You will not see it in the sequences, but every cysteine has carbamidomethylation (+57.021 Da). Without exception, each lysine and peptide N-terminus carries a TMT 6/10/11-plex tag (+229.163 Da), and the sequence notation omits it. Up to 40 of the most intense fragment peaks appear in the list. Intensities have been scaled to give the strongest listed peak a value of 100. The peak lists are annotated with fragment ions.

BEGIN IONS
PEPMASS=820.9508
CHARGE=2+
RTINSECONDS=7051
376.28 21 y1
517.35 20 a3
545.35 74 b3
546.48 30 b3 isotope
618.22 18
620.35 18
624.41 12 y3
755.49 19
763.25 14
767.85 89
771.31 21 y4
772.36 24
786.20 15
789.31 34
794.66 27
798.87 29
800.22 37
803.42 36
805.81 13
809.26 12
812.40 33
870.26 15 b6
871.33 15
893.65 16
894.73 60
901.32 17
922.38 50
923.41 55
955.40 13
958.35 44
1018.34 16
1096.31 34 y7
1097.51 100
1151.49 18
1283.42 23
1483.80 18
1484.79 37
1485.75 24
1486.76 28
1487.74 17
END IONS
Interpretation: EGEPVEFTFK, probable
Mass error: +0.4 ppm
Intensity explained: 19%
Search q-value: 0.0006
Source protein: Protein lin-28 homolog B (LIN28B, Q6ZN17)
Organism: Homo sapiens
Neutral mass: 1639.887 Da

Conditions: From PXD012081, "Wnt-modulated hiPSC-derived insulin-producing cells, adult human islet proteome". The sample material stems from Homo sapiens. The study tests whether modulating Wnt signalling (WNT3A, WNT4, WNT5A, WNT5B, WNT5A plus WNT5B, or the tankyrase inhibitor G007-LK) helps hiPSC-derived stage 7 insulin-producing cells mature toward adult human islets. Cells from three hiPSC lines at stages S6, S7 day 7, S7 day 14 and Wnt-modulated S7 cells, together with pooled adult human islets, were compared by TMT 11-plex global proteomics. Each LC-MS run is one basic-pH fraction of a multiplexed pool, so each run holds all conditions. The sample: run type: fraction series; material: hiPSC-derived pancreatic endocrine cells and adult pancreatic islets (mixed in TMT pool); extract: basic pH reversed-phase peptide fraction. The proteins underwent trypsin digestion. Spectra were recorded on Orbitrap Fusion using CID fragmentation. Expect fragment mass errors of up to 0.5 m/z.